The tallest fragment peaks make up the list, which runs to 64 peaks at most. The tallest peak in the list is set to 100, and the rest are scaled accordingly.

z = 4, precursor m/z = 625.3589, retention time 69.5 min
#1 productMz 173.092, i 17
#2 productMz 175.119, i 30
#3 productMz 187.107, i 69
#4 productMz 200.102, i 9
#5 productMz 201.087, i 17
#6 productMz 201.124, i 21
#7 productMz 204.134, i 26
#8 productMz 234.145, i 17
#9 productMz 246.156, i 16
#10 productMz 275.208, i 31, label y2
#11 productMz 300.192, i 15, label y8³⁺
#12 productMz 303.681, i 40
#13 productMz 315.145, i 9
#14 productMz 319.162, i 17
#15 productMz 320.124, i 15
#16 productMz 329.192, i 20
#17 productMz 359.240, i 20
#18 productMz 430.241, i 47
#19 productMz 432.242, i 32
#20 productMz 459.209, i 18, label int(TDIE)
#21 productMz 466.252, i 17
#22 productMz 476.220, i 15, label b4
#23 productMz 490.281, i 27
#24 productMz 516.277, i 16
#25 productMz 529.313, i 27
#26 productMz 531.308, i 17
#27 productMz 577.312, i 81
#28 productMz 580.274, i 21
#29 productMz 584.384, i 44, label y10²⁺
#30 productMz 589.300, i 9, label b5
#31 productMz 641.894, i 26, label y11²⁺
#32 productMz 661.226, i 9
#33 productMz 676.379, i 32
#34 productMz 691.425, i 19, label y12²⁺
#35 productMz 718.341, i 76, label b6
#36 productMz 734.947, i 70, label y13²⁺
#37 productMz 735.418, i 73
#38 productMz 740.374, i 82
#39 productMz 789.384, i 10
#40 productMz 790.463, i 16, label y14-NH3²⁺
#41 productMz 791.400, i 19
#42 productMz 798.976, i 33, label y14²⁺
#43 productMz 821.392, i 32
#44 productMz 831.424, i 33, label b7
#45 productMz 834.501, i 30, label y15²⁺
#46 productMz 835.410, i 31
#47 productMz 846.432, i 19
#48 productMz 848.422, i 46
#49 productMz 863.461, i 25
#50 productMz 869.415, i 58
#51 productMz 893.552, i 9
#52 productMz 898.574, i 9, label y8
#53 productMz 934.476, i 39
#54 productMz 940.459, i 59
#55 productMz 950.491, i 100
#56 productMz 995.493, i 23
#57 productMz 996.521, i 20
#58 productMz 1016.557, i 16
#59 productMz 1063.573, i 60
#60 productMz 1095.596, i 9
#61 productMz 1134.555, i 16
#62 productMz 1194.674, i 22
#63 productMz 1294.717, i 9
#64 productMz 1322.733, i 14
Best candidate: MKTDIEIAQSVDLRPITNVVKK (90%)
Modifications: none; Formula: C109H192N30O34S; Calculated monoisotopic mass: 2497.3938 Da; Precursor mass error: +5.1 ppm; Share of listed intensity explained: 23%; Backbone bonds with an ion: 11 of 21; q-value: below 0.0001; Protein match: Formate--tetrahydrofolate ligase (fhs, Q59925); Species: Streptococcus mutans; Order taken from the database: M1-D4, L13-R14, P15-V20
Another precursor seems to contribute: SVLSQGFVLDGK (2+, m/z 625.34): 187.107 b2, 204.134 y2, 319.162 y3, 432.242 y4, 863.461 y8, 950.491 y9, 1063.573 y10

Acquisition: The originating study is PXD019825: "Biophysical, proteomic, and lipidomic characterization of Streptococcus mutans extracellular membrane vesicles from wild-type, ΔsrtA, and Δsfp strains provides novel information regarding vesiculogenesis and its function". Species: Streptococcus mutans serotype C. The sample: material: cytoplasmic membrane; medium: Terleckyj defined medium; genotype: wild type. The protease here was trypsin. Which instrument? Q Exactive HF.